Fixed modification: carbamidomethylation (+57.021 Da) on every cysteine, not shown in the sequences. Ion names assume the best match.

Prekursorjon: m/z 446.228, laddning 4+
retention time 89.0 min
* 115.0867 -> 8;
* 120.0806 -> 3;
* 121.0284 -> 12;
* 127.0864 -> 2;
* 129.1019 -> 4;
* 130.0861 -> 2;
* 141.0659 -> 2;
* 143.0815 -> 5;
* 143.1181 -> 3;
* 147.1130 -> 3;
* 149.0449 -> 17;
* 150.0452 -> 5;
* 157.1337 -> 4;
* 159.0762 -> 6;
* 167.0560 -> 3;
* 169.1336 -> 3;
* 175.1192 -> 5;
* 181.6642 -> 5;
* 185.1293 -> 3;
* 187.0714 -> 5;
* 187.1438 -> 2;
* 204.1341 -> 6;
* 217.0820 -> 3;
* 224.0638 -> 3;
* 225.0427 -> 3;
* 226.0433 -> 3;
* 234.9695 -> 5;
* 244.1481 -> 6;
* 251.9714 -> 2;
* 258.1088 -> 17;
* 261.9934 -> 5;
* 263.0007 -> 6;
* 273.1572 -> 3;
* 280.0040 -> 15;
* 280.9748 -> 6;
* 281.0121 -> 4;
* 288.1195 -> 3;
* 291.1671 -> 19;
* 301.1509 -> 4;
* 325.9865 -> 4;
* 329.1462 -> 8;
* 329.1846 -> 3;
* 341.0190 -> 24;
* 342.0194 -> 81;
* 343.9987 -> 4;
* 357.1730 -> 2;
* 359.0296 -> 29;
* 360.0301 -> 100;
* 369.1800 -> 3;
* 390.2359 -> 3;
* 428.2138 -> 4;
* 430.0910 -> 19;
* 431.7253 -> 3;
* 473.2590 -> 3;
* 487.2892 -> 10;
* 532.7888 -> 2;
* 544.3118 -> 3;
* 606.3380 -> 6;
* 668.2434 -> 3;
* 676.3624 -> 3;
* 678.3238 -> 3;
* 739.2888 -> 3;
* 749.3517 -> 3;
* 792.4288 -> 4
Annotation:
mz,ion
147.1130,y1 +K
204.1341,y2 +G
291.1671,y3 +S
390.2359,y4 +V
487.2892,y5 +P
244.1481,y5++
143.0815,b2 +AA
258.1088,b3 +D
329.1462,b4 +A
428.2138,b5 +V
668.2434,b7 +SE(+23.96)
739.2888,b8 +A
129.1019,y1-H2O
130.0861,y1-NH3
273.1572,y3-H2O
115.0867,a2
301.1509,a4
Candidates: {"AADAVSEALLASATPVSGK + an aluminium ion in place of three protons (+23.958 Da) (site open)": "strong, 90%"}
Protein's organism: Mycobacterium tuberculosis

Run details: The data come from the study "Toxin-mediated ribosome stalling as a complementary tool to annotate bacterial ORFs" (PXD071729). The sample is from Mycobacterium tuberculosis H37Rv. Proteolytic enzyme: trypsin. Spectra were acquired on Orbitrap Eclipse.